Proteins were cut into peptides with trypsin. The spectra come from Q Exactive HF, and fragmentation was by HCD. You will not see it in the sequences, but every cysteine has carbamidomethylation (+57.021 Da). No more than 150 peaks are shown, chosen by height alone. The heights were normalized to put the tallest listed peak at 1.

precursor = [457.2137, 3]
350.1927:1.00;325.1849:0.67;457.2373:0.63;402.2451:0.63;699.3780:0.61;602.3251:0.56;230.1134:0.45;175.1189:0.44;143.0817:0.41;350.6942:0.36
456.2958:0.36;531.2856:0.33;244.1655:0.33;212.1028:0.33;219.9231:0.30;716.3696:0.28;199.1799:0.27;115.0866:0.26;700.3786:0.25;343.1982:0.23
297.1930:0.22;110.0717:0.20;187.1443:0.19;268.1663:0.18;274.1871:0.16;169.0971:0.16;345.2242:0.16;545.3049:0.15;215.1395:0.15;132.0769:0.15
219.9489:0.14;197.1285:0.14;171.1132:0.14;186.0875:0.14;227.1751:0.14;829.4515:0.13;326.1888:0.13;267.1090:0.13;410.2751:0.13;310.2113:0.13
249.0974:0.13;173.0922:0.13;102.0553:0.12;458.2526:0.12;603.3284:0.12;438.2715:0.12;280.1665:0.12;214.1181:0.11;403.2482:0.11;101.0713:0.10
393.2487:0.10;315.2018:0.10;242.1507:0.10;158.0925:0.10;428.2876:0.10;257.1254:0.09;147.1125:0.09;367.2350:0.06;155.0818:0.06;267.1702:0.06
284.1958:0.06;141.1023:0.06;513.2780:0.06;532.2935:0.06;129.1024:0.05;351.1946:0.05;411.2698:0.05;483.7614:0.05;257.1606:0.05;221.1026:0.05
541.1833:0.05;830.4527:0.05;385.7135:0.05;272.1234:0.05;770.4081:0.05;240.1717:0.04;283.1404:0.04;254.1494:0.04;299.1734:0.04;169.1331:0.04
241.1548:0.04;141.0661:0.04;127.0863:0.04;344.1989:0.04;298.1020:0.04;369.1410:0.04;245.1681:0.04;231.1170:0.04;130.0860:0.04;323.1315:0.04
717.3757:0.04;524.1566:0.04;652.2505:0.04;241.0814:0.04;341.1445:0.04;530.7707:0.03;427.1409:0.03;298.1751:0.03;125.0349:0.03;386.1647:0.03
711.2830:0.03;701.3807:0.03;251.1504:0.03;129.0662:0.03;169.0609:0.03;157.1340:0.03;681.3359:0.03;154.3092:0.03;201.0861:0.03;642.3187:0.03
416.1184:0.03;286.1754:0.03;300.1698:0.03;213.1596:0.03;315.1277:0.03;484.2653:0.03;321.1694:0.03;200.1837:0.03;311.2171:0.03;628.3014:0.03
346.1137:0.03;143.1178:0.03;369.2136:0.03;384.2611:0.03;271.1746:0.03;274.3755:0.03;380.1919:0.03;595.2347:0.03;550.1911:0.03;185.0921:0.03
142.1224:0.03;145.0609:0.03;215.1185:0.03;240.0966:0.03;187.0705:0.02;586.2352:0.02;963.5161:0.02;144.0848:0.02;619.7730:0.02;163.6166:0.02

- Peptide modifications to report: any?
  Negative.

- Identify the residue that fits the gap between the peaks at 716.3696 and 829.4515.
  The step is 113.0819; leucine or isoleucine (L/I) has residue mass 113.0841 and matches it.

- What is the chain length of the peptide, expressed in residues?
  Residues: 12.

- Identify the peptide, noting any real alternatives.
  NCEHLGQEGAVR
ID confidence: almost certain, 99%

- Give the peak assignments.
  175.1189,y1
274.1871,y2
345.2242,y3
402.2451,y4
531.2856,y5
716.3696,y7
829.4515,y8
483.7614,y9 2+
628.3014,y11 2+
541.1833,b4
711.2830,b6
158.0925,y1-NH3
257.1606,y2-NH3
513.2780,y5-H2O
642.3187,y6-NH3
321.1694,y6-H2O 2+
524.1566,b4-NH3
299.1734,int. LGQ
315.1277,int. GQE
380.1919,int. EHL
386.1647,int. QEGA
427.1409,int. CEH
101.0713,imm Q
102.0553,imm E
110.0717,imm H
403.2482,y4 iso1
484.2653,y9 2+ iso1
532.2935,y5 iso1
717.3757,y7 iso1
830.4527,y8 iso1

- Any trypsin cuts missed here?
  None.

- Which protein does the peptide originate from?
  MIP04818p (CG14786-RA, C3KGM3), residues 998 to 1009 (other genes whose proteins hold it: 1).

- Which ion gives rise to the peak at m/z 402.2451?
  The signal at m/z 402.2451 corresponds to y4, namely the last 4 residues (GAVR), charge 1+.